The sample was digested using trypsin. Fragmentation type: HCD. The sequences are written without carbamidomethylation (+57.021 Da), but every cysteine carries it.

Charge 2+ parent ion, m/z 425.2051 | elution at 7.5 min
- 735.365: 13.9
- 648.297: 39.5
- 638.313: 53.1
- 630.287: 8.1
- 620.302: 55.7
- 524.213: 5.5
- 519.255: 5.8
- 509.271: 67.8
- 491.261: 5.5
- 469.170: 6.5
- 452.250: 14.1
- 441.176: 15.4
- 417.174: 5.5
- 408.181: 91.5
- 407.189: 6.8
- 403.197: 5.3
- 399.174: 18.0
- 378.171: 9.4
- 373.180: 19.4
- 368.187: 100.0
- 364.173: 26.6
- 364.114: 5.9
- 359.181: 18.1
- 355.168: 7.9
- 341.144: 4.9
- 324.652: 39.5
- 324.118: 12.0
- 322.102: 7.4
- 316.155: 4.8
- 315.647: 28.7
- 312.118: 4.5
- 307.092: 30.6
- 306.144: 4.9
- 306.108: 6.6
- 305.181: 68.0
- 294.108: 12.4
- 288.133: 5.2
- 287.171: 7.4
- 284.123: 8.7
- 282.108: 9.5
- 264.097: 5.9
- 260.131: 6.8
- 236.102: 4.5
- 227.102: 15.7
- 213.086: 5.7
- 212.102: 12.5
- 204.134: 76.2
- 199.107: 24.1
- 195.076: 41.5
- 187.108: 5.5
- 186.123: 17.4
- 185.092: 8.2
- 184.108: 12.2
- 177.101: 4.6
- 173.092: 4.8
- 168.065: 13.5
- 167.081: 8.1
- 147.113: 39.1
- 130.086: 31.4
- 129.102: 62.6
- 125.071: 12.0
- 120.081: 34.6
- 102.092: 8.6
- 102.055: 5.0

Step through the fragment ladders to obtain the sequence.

At charge 2+, a precursor m/z of 425.2051 gives a neutral mass of 848.396 Da.

y series read C-terminus first; origin at water plus a proton (19.018):
y1 147.113: +128.095 = K
y2 204.134: +57.021 = G
y3 305.181: +101.047 = T
y4 452.250: +147.069 = F
y5 509.271: +57.021 = G
y6 638.313: +129.042 = E
y7 735.365: +97.052 = P
The whole peptide (MH+) lies 114.04 above the last y ion, matching N

For the b series, read from the N-terminus and start from a proton (1.007):
b2 212.102: +211.095 = possibly N + P (order not shown)
b3 341.144: +129.042 = E

Result: NPEGFTGK, 848.403 Da (calculated).

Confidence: good, 90%
Labelled peaks:
y(1) +K: 147.11
y(2) +G: 204.13
y(3) +T: 305.18
y(4) +F: 452.25
y(5) +G: 509.27
y(6) +E: 638.31
y(7) +P: 735.37
y(7)++: 368.19
b(2) +NP: 212.10
b(3) +E: 341.14
y(1)-H2O: 129.10
y(1)-NH3: 130.09
y(2)-H2O: 186.12
y(2)-NH3: 187.11
y(3)-H2O: 287.17
y(5)-H2O: 491.26
y(6)-H2O: 620.30
y(7)-H2O++: 359.18
b(2)-NH3: 195.08
b(3)-NH3: 324.12
a(2): 184.11
PE-CO internal: 199.11
PE internal: 227.10
PEG internal: 284.12
GFT-H2O internal: 288.13
GFT internal: 306.14
imm E: 102.06
imm F: 120.08